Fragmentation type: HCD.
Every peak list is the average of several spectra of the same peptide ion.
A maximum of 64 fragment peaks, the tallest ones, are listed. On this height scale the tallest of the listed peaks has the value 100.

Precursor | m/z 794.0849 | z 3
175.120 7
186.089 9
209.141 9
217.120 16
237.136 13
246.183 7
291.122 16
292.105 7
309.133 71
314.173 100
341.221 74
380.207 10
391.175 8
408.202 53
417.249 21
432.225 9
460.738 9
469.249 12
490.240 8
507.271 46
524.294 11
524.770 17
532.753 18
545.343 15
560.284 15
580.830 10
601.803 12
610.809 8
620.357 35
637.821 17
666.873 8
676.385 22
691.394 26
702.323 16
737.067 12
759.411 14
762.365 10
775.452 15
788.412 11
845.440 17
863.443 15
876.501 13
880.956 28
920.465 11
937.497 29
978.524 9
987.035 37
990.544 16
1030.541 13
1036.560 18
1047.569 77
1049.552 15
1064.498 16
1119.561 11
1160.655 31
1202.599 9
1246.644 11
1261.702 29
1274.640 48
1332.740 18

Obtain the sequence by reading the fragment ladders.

The precursor ion (m/z 794.0849, charge 3+) has a neutral mass of 2379.233 Da.

y ladder (C-terminus first), start = water + proton (19.018):
y2 246.183: +227.165 = a gap that may be K + V (this step gives no order)
y4 417.249: +171.066 = a gap that may be G + N (this step gives no order)
y5 545.343: +128.094 = K
y6 676.385: +131.042 = M
y7 775.452: +99.067 = V
y8 876.501: +101.049 = T
y9 990.544: +114.043 = N
y10 1047.569: +57.025 = G
y11 1160.655: +113.086 = L/I
y12 1261.702: +101.047 = T
y13 1332.740: +71.038 = A
What remains between the final y ion and the whole peptide (MH+)? 1047.50 = an unread stretch

b ions: N-terminus first, starting mass one proton (1.007):
b ion 309.133: +308.126 = an unread stretch
b ion 408.202: +99.069 = V
b ion 507.271: +99.069 = V
b ion 620.357: +113.086 = L/I
b ion 691.394: +71.037 = A
b ion 863.443: +172.049 = a gap that may be D + G (this step gives no order)
b ion 920.465: +57.022 = G
b ion 1119.561: +199.096 = a gap that may be A + Q (this step gives no order)

Across the two ladders, b 920.465 to the complement of y 1332.740: 128.04 = Q

So far the sequence reads <308.126>VVLA<172.049>GQATLGNTVMK<171.066><227.165>, with masses in place of the unread parts. L stands for leucine or isoleucine, which have the same mass.

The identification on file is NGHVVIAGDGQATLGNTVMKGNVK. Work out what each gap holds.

308.126: NGH, 308.123 by calculation
172.049: GD, 172.048 by calculation
171.066: GN, 171.064 by calculation
227.165: VK, 227.163 by calculation
Whole peptide: calculated 2379.233 Da, measured 2379.233.

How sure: 0.99
Peak assignments:
ion	m/z
int. GQ	186.09
int. HV-28	209.14
int. HV	237.14
y2	246.18
b3-18	291.12
b3-17	292.11
b3	309.13
int. VIAG	341.22
a4	380.21
b4-17	391.18
b4	408.20
y4	417.25
b9(2+)	432.23
b10(2+)	460.74
b5-17	490.24
b5	507.27
y10(2+)	524.29
b11(2+)	524.77
y5	545.34
b12(2+)	560.28
y11(2+)	580.83
b13-18(2+)	601.80
b13(2+)	610.81
b6	620.36
y13(2+)	666.87
y6	676.39
b7	691.39
y22(3+)	737.07
y15(2+)	759.41
y7	775.45
p-17(3+)	788.41
y17(2+)	845.44
b9	863.44
y8	876.50
y18(2+)	880.96
b10	920.47
y19(2+)	937.50
y20-17(2+)	978.52
y20(2+)	987.04
y9	990.54
y21(2+)	1036.56
y10	1047.57
b12	1119.56
y11	1160.66
b13-18	1202.60
y12	1261.70
y13	1332.74